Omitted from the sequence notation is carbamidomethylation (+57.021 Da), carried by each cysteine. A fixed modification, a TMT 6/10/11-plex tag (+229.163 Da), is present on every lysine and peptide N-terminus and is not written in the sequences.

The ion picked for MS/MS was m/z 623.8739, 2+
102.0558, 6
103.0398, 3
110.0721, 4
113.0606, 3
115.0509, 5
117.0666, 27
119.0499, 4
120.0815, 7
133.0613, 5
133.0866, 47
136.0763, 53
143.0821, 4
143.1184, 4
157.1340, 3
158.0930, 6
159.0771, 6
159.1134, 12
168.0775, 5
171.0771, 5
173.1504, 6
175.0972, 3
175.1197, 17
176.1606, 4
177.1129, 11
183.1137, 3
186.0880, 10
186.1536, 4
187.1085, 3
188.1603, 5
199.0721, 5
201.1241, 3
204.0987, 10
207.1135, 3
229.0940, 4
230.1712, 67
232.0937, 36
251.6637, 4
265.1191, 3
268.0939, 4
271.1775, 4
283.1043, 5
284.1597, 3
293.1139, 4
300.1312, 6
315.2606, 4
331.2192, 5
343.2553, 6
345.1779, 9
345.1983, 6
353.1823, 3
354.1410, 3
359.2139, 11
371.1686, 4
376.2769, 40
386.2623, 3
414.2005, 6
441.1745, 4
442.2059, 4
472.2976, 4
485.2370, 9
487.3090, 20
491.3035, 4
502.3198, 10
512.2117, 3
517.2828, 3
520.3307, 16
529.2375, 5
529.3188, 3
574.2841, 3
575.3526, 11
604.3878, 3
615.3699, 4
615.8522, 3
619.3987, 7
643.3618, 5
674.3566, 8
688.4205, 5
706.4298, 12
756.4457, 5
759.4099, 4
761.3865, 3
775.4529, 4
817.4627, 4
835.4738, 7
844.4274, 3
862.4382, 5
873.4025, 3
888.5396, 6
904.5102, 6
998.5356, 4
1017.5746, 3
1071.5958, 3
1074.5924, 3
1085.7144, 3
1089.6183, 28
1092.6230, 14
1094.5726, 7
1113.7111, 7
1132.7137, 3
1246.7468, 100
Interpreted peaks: {"491.3035": "y_2 +KD", "604.3878": "y_3 +L", "775.4529": "y_5 +GN", "888.5396": "y_6 +L", "359.2139": "b_1 +E", "472.2976": "b_2 +L", "529.3188": "b_3 +G", "643.3618": "b_4 +N", "756.4457": "b_5 +L", "1113.7111": "b_6 +K", "331.2192": "a_1", "615.3699": "a_4", "1085.7144": "a_6", "1246.7468": "p", "102.0558": "imm E", "230.1712": "tag ion"}
Assignment: ELGNLKD (fairly confident)
Formula: C49[13C]8H97N11[15N]2O17
Calculated monoisotopic mass: 1245.7334 Da
Share of listed intensity explained: 26%
Taxon: Cupriavidus necator

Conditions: Organism: Cupriavidus necator H16. Recorded for this sample: strain: H16; material: cells. Protein digestion was performed with trypsin. Data were collected on Q Exactive. Fragments with a clear isotope pattern were recalculated as singly charged ions.